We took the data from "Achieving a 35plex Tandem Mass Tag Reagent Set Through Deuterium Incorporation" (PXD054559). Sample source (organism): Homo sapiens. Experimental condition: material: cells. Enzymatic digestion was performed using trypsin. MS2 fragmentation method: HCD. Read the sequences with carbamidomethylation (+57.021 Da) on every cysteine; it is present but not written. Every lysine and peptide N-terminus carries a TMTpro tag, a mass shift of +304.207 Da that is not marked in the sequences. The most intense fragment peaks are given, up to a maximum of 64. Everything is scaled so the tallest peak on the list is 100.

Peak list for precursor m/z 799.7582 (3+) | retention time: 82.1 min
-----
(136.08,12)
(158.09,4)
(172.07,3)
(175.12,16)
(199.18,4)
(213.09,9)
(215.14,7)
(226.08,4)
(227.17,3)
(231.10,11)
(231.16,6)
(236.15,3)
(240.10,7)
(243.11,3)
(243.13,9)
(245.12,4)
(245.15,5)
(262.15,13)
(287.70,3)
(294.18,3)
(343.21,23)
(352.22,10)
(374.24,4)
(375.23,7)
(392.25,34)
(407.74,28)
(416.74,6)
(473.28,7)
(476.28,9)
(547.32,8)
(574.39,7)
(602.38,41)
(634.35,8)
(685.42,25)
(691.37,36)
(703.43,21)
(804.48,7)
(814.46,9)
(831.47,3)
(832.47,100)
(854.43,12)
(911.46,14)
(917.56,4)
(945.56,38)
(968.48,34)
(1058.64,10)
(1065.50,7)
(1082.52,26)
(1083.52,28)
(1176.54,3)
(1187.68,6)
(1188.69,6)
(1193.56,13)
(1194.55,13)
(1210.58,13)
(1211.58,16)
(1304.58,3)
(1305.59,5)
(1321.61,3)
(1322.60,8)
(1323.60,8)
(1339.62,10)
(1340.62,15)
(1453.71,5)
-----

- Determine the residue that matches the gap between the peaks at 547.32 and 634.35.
  Difference 87.03, in line with serine (S) (residue mass 87.03).

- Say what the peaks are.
  175.12 is y1 +R, 262.15 is y2 +S, 375.23 is y3 +L, 476.28 is y4 +T, 547.32 is y5 +A, 634.35 is y6 +S, 691.37 is y7 +G, 854.43 is y8 +Y, 911.46 is y9 +G, 968.48 is y10 +G, 1082.52 is y11 +N, 1210.58 is y12 +Q, 1339.62 is y13 +E, 392.25 is b1 +S, 602.38 is b3 +PI, 703.43 is b4 +T, 832.47 is b5 +E, 945.56 is b6 +L, 1058.64 is b7 +L, 1187.68 is b8 +E, 158.09 is y1-NH3, 245.12 is y2-NH3, 1065.50 is y11-NH3, 1193.56 is y12-NH3, 1321.61 is y13-H2O, 1322.60 is y13-NH3, 685.42 is b4-H2O, 814.46 is b5-H2O, 574.39 is a3, 804.48 is a5, 917.56 is a6, 172.07 is int. NG, 199.18 is int. LL-CO, 213.09 is int. TE-H2O, 215.14 is int. IT, 227.17 is int. LL, 231.10 is int. TE, 243.11 is int. QN, 243.13 is int. EL, 136.08 is immonium Y, 1083.52 is y11 isotope, 1188.69 is b8 isotope, 1194.55 is y12-NH3 isotope, 1211.58 is y12 isotope, 1323.60 is y13-NH3 isotope, 1340.62 is y13 isotope

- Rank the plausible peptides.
  SPITELLEQNGGYGSATLSR [very strong]

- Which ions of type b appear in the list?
  b1, b3, b4, b5, b6, b7 and b8.

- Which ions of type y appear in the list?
  y1, y2, y3, y4, y5, y6, y7, y8, y9, y10, y11, y12 and y13.

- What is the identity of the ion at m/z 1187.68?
  m/z 1187.68 is b8: the first 8 residues (SPITELLE), charge 1+.

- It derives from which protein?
  Cyclin-G-associated kinase (GAK, O14976), residues 326 to 345.